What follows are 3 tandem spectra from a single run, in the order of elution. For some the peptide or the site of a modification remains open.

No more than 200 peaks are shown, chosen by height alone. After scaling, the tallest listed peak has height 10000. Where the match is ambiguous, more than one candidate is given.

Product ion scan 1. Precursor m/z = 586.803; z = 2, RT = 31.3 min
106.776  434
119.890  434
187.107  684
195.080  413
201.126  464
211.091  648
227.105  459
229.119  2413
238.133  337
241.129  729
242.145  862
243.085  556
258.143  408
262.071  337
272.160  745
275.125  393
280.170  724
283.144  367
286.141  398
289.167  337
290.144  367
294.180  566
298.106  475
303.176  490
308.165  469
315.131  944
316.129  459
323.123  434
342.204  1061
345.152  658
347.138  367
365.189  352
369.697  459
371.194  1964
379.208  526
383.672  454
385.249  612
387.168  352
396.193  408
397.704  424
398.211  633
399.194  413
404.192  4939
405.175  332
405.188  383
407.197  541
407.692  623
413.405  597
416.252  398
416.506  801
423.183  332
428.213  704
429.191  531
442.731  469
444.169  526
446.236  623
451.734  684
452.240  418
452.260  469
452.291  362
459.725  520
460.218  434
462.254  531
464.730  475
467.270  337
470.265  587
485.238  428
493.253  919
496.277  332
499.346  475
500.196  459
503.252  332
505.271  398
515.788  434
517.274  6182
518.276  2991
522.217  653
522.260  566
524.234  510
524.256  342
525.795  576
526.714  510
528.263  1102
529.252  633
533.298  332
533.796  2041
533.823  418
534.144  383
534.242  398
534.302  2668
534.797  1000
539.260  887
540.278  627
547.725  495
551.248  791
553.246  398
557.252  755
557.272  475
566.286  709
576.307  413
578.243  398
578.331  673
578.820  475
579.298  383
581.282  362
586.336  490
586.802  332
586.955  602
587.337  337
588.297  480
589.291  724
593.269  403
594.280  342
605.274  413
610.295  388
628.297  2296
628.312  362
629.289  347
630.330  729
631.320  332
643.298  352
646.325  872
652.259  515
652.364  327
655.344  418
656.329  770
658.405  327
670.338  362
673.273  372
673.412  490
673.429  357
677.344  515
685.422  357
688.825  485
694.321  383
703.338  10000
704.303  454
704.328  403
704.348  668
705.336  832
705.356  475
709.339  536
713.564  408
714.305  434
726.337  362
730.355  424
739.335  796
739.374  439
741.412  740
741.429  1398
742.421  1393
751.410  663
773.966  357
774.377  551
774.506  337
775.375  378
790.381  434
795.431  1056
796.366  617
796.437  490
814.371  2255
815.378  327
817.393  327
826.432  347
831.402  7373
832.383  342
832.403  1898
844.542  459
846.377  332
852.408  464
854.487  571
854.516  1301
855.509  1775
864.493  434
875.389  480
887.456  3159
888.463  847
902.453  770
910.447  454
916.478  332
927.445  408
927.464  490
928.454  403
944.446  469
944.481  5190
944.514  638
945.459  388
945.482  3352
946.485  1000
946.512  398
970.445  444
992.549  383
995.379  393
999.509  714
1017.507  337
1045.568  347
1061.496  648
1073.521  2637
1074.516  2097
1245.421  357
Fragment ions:
| m/z | ion |
|---|---|
| 290.144 | y2+ |
| 404.192 | y3+ |
| 517.274 | y4+ |
| 703.338 | y5+ |
| 831.402 | y6+ |
| 944.481 | y7+ |
| 1073.521 | y8+ |
| 229.119 | b2+ |
| 342.204 | b3+ |
| 470.265 | b4+ |
| 656.329 | b5+ |
| 387.168 | y3-NH3+ |
| 814.371 | y6-NH3+ |
| 407.197 | y6-H2O++ |
| 407.692 | y6-NH3++ |
| 927.464 | y7-NH3+ |
| 528.263 | y8-H2O++ |
| 751.410 | b6-H2O+ |
| 201.126 | a2+ |
| 586.802 | prec++ |
| 315.131 | internal QE[Carbamidomethyl] |
| 371.194 | internal ELQ |
| 428.213 | internal LQE[Carbamidomethyl] |
| 518.276 | y4+ M+1 |
| 815.378 | y6-NH3+ M+1 |
| 832.403 | y6+ M+1 |
| 945.482 | y7+ M+1 |
| 946.485 | y7+ M+2 |
| 1074.516 | y8+ M+1 |
Ranked matches: {"VELQE[Carbamidomethyl]LNDR": "probable"}

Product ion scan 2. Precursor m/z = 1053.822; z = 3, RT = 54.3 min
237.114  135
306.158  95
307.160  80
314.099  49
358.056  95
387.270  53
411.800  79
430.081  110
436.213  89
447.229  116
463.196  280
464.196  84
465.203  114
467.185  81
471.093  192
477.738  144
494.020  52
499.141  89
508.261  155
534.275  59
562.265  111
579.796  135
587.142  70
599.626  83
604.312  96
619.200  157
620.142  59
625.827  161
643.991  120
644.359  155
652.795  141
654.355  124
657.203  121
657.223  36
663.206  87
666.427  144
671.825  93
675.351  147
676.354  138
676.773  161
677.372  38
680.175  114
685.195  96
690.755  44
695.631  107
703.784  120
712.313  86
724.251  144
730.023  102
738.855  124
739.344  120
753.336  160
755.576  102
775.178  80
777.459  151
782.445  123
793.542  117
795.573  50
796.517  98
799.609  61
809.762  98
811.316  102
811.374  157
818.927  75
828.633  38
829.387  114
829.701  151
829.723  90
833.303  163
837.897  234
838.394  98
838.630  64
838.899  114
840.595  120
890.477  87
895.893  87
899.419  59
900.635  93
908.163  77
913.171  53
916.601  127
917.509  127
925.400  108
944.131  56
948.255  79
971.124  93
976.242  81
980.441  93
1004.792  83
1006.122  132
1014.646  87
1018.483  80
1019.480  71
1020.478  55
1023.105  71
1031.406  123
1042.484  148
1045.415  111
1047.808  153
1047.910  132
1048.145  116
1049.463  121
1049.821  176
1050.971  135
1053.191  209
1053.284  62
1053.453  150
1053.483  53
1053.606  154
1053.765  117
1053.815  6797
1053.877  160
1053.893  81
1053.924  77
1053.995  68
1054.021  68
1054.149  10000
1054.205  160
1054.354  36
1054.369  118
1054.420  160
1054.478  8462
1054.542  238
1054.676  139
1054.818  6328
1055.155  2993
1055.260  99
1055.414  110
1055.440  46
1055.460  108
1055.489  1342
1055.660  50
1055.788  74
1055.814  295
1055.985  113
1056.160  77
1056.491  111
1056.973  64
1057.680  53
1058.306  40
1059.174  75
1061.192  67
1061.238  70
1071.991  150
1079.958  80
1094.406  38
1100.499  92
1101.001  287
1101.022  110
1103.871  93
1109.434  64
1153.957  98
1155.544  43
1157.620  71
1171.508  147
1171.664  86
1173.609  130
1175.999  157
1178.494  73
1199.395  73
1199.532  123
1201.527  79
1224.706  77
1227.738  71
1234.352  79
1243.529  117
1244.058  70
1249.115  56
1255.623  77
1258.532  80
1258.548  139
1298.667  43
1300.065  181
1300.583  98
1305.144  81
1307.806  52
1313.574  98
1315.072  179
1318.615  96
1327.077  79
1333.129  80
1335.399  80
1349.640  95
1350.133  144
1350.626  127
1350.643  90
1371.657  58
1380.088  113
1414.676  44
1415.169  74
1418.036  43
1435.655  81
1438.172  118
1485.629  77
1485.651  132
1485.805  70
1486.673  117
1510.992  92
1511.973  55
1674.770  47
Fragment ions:
| m/z | ion |
|---|---|
| 1018.483 | y9+ |
| 1155.544 | y10+ |
| 1318.615 | y11+ |
| 738.855 | y13++ |
| 1674.770 | y15+ |
| 837.897 | y15++ |
| 980.441 | y18++ |
| 1199.532 | y21++ |
| 1004.792 | y26+++ |
| 463.196 | b3+ |
| 562.265 | b4+ |
| 675.351 | b5+ |
| 1485.651 | b12+ |
| 1258.548 | b22++ |
| 1315.072 | b23++ |
| 1435.655 | b25++ |
| 1300.583 | y11-H2O+ |
| 829.387 | y15-NH3++ |
| 306.158 | a2+ |
| 534.275 | a4+ |
| 1047.808 | prec-H2O+++ |
| 1053.815 | prec+++ |
| 464.196 | b3+ M+1 |
| 838.394 | y15++ M+1 |
| 838.899 | y15++ M+2 |
| 1019.480 | y9+ M+1 |
| 1020.478 | y9+ M+2 |
| 1048.145 | prec-H2O+++ M+1 |
Ranked matches: {"FWEVISDEH[Carbamidomethyl]GIDPTGTYHGDSDLQLDR": "outside chance", "FWEVISDE[Carbamidomethyl]HGIDPTGTYHGDSDLQLDR": "outside chance"}
The site of the modification is ambiguous.

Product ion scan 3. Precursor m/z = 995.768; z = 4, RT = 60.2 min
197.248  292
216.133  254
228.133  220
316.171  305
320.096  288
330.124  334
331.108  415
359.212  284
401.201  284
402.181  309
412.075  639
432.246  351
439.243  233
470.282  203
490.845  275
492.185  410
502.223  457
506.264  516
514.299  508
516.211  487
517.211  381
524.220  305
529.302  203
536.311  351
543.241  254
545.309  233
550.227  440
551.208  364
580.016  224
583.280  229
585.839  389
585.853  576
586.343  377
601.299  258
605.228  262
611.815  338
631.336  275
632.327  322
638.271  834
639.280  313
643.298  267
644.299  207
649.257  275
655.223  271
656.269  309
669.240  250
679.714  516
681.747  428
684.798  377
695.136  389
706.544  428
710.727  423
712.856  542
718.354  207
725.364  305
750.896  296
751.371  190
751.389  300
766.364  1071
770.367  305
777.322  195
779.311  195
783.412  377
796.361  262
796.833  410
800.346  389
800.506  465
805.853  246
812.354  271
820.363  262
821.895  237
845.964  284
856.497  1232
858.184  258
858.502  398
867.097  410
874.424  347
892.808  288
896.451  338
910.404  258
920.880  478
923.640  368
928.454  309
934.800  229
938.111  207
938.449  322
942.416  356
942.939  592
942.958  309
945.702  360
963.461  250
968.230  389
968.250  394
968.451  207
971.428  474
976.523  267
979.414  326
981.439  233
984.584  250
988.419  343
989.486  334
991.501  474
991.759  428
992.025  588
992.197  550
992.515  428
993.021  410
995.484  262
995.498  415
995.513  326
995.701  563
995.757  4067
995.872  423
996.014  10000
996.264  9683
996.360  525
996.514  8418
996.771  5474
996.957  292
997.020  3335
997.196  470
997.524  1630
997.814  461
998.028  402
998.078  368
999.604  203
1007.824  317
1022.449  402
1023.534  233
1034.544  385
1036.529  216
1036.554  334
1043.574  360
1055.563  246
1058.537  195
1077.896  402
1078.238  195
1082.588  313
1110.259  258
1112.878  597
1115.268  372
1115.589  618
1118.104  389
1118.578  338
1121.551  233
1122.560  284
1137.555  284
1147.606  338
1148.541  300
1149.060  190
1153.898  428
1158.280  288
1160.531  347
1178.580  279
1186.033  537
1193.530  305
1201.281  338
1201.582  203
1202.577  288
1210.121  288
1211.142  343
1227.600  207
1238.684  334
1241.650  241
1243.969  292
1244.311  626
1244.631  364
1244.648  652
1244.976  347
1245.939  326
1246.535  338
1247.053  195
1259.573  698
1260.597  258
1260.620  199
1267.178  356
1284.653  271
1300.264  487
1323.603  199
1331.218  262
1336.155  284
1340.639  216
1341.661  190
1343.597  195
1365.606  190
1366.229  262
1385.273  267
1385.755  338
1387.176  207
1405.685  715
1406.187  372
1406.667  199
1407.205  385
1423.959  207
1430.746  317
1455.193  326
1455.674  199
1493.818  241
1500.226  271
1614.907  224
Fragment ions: nothing assigned
Ranked matches: unidentified

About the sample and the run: The analysed material came from Homo sapiens. FreeStyle 293-F lysates; anti-FLAG (or streptavidin) enrichment on AssayMap Bravo; reduction, alkylation, trypsin/Lys-C digest; nanoElute C18 80 min gradient on timsTOF Pro, DDA-PASEF and DIA-PASEF; Mascot search and Skyline quantification. Sample conditions: strain: FreeStyle 293-F; material: cells; treatment: vehicle (DMSO); time: 10 min. The proteins underwent trypsin digestion.